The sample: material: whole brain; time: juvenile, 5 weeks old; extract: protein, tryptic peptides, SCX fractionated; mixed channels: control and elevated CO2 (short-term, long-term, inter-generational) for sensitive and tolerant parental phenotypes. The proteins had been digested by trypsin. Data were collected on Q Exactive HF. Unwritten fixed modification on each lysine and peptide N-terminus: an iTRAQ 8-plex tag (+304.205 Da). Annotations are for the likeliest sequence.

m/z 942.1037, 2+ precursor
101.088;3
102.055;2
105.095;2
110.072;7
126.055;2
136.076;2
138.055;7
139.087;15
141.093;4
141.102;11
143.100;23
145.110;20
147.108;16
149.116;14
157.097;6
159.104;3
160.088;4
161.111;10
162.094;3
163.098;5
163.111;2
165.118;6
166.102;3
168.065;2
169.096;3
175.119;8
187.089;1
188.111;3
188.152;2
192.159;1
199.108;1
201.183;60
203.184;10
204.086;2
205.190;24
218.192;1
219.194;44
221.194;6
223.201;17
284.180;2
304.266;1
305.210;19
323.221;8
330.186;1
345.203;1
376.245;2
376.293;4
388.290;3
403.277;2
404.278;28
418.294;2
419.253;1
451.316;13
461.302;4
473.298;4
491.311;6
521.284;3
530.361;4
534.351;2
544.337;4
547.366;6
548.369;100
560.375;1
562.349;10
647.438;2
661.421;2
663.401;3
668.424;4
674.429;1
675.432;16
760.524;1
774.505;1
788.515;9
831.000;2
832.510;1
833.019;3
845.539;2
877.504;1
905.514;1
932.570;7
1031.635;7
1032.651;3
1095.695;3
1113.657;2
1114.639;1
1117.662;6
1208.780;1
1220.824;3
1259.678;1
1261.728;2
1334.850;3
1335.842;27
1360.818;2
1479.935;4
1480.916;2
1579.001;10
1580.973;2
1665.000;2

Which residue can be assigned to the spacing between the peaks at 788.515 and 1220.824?
The match is lysine (K) with an iTRAQ 8-plex tag: gap 432.309, residue mass 432.300.

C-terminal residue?
The residue is lysine (K).

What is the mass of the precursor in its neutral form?
1882.193 Da, where the mass equals 2 times (m/z − 1.00728).

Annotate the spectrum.
305.210 (whole tag), 404.278 (b1+), 451.316 (y1+), 473.298 (b2-H2O+), 491.311 (b2+), 530.361 (y2-H2O+), 534.351 (a3+), 544.337 (b3-H2O+), 548.369 (y2+), 562.349 (b3+), 647.438 (a4+), 661.421 (internal-IKD), 663.401 (y3+), 668.424 (b7++), 675.432 (b4+), 760.524 (a5+), 774.505 (internal-LIKD), 788.515 (b5+), 1095.695 (y4+), 1208.780 (y5+), 1220.824 (b6+), 1335.842 (b7+), 1479.935 (y8+)

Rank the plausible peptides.
VSALIKDPK
ID confidence: confident, 99%

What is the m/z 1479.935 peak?
The peak at m/z 1479.935 belongs to y8+, i.e. the last 8 residues (SALIKDPK), charge 1+.

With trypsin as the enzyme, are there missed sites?
Missed after K6; count 1.

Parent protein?
ATP synthase peripheral stalk subunit OSCP, mitochondrial (A0A3Q1GAY3), residues 62 to 70 (shared; other genes: 1).